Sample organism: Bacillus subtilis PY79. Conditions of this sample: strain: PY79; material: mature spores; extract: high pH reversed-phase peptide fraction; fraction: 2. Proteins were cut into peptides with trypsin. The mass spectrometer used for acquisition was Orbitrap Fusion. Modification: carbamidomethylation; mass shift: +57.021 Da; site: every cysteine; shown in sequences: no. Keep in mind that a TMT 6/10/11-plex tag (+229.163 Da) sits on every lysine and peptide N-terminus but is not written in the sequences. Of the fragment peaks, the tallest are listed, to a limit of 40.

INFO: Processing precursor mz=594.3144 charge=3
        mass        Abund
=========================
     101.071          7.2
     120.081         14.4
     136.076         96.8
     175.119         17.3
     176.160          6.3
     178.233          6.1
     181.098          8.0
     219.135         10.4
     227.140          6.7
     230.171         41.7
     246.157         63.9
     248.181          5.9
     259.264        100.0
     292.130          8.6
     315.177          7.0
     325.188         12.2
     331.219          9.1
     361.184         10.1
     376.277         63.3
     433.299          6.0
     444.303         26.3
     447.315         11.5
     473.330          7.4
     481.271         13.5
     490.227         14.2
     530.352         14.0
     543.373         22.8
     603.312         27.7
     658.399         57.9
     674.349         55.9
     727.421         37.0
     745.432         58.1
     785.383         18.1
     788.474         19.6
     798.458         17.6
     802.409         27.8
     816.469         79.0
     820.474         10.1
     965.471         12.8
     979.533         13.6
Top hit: TLVDSAYQAIEDAR [almost certain]
Chemical formula: C74[13C]4H126N19[15N]O27; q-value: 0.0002; From protein: Uncharacterized protein YpzA (ypzA, O32007); Position in protein: 40-53; Organism: Bacillus subtilis; Order not fixed by the main ion series: none
Assignments:
* 175.119 = y1
* 246.157 = y2
* 361.184 = y3
* 181.098 = y3^2
* 490.227 = y4
* 603.312 = y5
* 674.349 = y6
* 802.409 = y7
* 965.471 = y8
* 331.219 = b1
* 444.303 = b2
* 543.373 = b3
* 658.399 = b4
* 745.432 = b5
* 816.469 = b6
* 979.533 = b7
* 785.383 = y7-NH3
* 727.421 = b5-H2O
* 798.458 = b6-H2O
* 788.474 = a6
* 292.130 = internal YQ
* 101.071 = Q immonium
* 136.076 = Y immonium
* 230.171 = intact tag